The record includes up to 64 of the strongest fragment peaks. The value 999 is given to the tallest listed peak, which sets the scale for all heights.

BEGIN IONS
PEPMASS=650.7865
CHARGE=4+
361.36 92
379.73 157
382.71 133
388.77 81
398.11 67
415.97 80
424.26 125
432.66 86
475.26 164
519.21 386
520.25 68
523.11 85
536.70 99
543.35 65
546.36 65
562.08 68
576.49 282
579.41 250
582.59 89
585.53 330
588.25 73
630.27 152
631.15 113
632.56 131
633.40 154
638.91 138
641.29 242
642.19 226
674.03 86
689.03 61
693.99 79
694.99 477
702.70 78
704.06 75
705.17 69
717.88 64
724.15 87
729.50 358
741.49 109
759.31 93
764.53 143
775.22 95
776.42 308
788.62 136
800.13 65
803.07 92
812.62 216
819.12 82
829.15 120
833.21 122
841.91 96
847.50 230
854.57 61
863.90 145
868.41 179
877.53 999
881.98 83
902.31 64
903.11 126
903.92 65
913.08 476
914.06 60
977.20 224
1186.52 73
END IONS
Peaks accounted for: 361.36 -> y3; 519.21 -> y5; 776.42 -> y7; 388.77 -> y7++; 847.50 -> y8; 424.26 -> y8++; 729.50 -> b6; 841.91 -> b14++; 877.53 -> b15++; 585.53 -> b15+++; 913.08 -> b16++; 977.20 -> b17++; 694.99 -> b18+++; 868.41 -> b15-H2O++; 863.90 -> b16-H3PO4++; 520.25 -> y5 iso1
ID: AM[+15.9949]EM[+15.9949]HPDKVS[+79.9663]IDDTAAQESATLK (prob. 60%); alternatively AM[+15.9949]EM[+15.9949]HPDKVSIDDT[+79.9663]AAQESATLK (prob. 35%)

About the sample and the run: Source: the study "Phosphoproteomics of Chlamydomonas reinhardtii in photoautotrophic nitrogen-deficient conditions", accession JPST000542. Peptides were produced with trypsin as the protease. Instrument: LTQ Orbitrap. The fragment scans are low resolution (about ±0.5 m/z).